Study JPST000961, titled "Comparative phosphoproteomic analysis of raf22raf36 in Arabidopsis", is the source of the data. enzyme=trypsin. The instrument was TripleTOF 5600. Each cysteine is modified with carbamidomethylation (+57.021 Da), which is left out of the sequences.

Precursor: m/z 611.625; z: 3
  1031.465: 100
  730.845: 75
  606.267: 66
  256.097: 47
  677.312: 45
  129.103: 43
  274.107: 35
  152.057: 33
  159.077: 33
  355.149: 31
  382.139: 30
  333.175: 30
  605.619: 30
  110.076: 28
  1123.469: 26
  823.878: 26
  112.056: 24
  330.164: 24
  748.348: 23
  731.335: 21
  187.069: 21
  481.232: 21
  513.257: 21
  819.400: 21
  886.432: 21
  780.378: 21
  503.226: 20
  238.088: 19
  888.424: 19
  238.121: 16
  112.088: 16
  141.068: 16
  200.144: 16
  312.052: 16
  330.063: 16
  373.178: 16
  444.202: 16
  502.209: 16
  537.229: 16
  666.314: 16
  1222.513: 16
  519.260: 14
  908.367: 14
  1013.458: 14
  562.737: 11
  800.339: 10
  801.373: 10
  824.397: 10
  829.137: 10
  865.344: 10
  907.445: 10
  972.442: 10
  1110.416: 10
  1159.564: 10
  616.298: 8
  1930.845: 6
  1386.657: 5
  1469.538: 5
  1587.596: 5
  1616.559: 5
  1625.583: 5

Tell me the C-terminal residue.
K, lysine.

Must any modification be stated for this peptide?
No.

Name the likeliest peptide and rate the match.
DASVETAKPDAAASGEGEK (99%)

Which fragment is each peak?
129.103: y1-H2O+
159.077: a2+
187.069: b2+
256.097: b3-H2O+
274.107: b3+
330.164: int VET
333.175: y3+
373.178: b4+
444.202: y4-H2O+
502.209: b5+
605.619: p-H2O+++
606.267: y6+
666.314: y14++
677.312: y7+
730.845: y15++
731.335: y8-NH3+
748.348: y8+
780.378: y16++
801.373: y9-H2O+
819.400: y9+
1013.458: y11-H2O+
1031.465: y11+
1159.564: y12+

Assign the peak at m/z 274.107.
m/z: 274.107 | Ion: b3+ | Description: the first 3 residues (DAS), charge 1+

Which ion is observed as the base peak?
The peak at m/z 1031.465 is y11+: the last 11 residues (PDAAASGEGEK), charge 1+.